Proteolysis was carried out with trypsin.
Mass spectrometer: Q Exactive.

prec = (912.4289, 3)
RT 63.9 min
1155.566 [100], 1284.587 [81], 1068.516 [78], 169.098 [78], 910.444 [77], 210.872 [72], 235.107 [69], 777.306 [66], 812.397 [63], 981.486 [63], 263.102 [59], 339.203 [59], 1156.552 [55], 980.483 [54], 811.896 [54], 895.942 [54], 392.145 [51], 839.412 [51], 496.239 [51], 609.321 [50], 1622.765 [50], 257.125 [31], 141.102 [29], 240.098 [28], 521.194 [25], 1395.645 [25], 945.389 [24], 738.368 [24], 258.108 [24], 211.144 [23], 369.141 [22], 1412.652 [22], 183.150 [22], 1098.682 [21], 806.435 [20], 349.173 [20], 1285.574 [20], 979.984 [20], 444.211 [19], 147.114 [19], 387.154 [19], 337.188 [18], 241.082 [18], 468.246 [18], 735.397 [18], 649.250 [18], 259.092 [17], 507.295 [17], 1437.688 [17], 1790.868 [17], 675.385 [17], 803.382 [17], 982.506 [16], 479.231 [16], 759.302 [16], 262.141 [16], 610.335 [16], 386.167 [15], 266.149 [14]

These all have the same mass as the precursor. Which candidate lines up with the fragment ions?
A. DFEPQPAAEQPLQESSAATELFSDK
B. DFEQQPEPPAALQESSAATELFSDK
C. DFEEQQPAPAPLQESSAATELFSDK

Choice C (DFEEQQPAPAPLQESSAATELFSDK). b and y ion matches: 17 for A, 15 for B and 24 for C.

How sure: 99%
Peak labels: 147.114 is y1; 262.141 is y2; 349.173 is y3; 496.239 is y4; 609.321 is y5; 738.368 is y6; 839.412 is y7; 910.444 is y8; 981.486 is y9; 1068.516 is y10; 1155.566 is y11; 1284.587 is y12; 1412.652 is y13; 1622.765 is y15; 811.896 is y15^2+; 1790.868 is y17; 895.942 is y17^2+; 979.984 is y19^2+; 263.102 is b2; 392.145 is b3; 521.194 is b4; 649.250 is b5; 777.306 is b6; 945.389 is b8; 1395.645 is y13-17; 803.382 is y15-17^2+; 759.302 is b6-18; 235.107 is a2; 141.102 is internal-PA-28; 169.098 is internal-PA; 183.150 is internal-PL-28; 211.144 is internal-PL; 240.098 is internal-EQ-18; 241.082 is internal-EE-18; 257.125 is internal-QQ; 258.108 is internal-EQ; 259.092 is internal-EE; 266.149 is internal-PAP; 337.188 is internal-PAPA; 339.203 is internal-PLQ; 386.167 is internal-EQQ; 468.246 is internal-PLQE; 507.295 is internal-PAPLQ; 812.397 is y15^2+ iso1